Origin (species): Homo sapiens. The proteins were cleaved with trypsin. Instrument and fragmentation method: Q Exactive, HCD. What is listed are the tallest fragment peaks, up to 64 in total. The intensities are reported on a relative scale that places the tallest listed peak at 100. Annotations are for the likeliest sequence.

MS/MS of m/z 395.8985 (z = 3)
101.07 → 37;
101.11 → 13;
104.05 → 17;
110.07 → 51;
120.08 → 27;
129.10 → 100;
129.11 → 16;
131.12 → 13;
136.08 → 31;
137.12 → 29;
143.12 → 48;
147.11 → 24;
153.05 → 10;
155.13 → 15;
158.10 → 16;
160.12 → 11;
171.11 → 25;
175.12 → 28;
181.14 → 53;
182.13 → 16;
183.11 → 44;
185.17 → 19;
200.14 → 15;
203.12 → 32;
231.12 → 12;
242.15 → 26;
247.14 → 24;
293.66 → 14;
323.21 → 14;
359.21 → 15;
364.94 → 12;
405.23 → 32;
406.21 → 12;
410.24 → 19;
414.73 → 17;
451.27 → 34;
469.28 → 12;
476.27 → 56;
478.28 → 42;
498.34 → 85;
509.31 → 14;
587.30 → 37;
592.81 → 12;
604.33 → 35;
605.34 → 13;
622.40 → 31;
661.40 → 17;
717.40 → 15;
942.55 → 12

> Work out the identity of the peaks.
a1 (101.07); imm H (110.07); y1 (181.14); a2 (200.14); y3++ (203.12); y5-H2O++ (293.66); b3-H2O (323.21); y6++ (359.21); y3 (405.23); y7-NH3++ (414.73); b4-H2O (451.27); b4 (469.28); y4 (476.27); y5-NH3 (587.30); y5 (604.33); y6 (717.40)

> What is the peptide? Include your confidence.
QVLQLQASHR[Label:13C(6)] 99%